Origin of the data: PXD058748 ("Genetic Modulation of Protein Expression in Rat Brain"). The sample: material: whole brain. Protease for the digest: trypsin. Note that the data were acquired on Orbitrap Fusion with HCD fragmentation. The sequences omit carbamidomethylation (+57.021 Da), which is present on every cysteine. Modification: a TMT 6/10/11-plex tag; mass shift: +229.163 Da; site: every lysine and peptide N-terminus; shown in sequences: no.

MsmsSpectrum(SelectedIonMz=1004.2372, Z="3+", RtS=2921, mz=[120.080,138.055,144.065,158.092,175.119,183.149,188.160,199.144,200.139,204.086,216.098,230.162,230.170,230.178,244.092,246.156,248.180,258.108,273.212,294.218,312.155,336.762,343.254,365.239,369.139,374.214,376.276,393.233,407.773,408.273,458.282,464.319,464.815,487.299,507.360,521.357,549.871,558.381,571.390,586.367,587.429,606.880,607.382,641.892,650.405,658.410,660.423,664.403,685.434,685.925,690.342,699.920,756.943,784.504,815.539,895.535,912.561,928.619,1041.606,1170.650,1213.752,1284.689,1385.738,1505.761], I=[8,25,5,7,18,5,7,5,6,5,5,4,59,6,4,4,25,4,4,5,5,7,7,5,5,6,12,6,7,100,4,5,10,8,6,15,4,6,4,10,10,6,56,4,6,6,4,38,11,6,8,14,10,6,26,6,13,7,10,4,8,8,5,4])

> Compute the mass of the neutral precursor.
3009.690 Da, where the mass equals 3 times (m/z − 1.00728).

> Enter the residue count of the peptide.
It contains 23 residues.

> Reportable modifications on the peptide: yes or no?
No modification to report.

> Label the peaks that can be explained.
| m/z | ion |
|---|---|
| 175.119 | y(1) |
| 246.156 | y(2) |
| 374.214 | y(3) |
| 487.299 | y(4) |
| 586.367 | y(5) |
| 685.434 | y(6) |
| 784.504 | y(7) |
| 912.561 | y(8) |
| 1041.606 | y(9) |
| 1170.650 | y(10) |
| 1284.689 | y(11) |
| 1385.738 | y(12) |
| 587.429 | b(1) |
| 294.218 | b(1)++ |
| 815.539 | b(3) |
| 408.273 | b(3)++ |
| 928.619 | b(4) |
| 464.815 | b(4)++ |
| 521.357 | b(5)++ |
| 549.871 | b(6)++ |
| 1213.752 | b(7) |
| 607.382 | b(7)++ |
| 664.403 | b(8)++ |
| 699.920 | b(9)++ |
| 756.943 | b(10)++ |
| 158.092 | y(1)-NH3 |
| 895.535 | y(8)-NH3 |
| 199.144 | internal VV |
| 216.098 | internal TN |
| 244.092 | internal NE |
| 258.108 | internal EQ |
| 230.170 | tag ion |

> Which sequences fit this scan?
KLDILGDNANLTNEEQVVVIQAR, probability 0.99

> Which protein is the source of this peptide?
Janus kinase and microtubule interacting protein 3 (Jakmip3, A0A0G2K400), residues 649 to 671.